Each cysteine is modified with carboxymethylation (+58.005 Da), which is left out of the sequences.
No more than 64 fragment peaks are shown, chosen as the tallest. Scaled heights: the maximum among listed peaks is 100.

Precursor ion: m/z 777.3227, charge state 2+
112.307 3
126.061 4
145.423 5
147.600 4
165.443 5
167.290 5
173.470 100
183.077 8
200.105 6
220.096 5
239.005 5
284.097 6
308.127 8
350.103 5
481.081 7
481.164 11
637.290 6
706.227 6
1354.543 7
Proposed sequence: AQGTDNSDQSEICK (confidence 0.60)
Observed mass: 1552.631 Da
Fragment matches:
183.08 → b2-17
308.13 → y2
1354.54 → y12
200.11 → b2
637.29 → y5

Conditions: The sample was taken from Homo sapiens. Recorded for this sample: material: immortalized podocytes, streptavidin pulldown; treatment: BioID bait Cdc42; genotype: wild type. Protein digestion was performed with trypsin. Tandem mass spectra were obtained on Orbitrap Fusion.